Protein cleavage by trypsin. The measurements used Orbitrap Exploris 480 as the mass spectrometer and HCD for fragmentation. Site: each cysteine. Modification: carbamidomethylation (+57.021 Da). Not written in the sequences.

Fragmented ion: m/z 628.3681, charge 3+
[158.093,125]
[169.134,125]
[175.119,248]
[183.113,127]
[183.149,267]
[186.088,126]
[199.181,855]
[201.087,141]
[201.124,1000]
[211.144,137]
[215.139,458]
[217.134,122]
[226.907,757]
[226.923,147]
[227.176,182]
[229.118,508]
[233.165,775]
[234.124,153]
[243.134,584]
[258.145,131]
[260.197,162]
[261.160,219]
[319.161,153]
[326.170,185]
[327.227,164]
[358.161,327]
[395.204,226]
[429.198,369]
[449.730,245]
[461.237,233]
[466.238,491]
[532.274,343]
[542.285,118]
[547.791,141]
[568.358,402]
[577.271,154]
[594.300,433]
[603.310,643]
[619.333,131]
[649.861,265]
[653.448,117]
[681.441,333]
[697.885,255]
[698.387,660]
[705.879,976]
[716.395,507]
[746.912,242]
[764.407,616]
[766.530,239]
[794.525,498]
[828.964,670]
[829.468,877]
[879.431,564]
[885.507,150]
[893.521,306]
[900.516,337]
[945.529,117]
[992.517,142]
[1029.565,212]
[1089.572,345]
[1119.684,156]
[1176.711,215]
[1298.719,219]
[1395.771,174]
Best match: LIGQRILPLDGLQAGYR, 99%
Molecular formula: C85H143N25O23
Monoisotopic mass: 1882.0789 Da
Error: +1.9 ppm
Share of listed intensity explained: 41%
Bonds covered: 13 of 16
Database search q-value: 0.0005
Neutral mass: 1882.082 Da
Order not shown by the fragments: G3-R5, G15-Y16
Explained peaks: y1-NH3 at 158.093; y1 at 175.119; a2 at 199.181; b2 at 227.176; int. PLD at 326.170; y3 at 395.204; y4 at 466.238; b5 at 568.358; y5-NH3 at 577.271; y5 at 594.300; y12-NH3²⁺ at 649.861; a6 at 653.448; b6 at 681.441; y7 at 764.407; a7 at 766.530; b7 at 794.525; y15²⁺ at 828.964; y15²⁺+i at 829.468; y8 at 879.431; y16²⁺ at 885.507; y9 at 992.517; y10 at 1089.572; b10 at 1119.684; b11 at 1176.711; y12-NH3 at 1298.719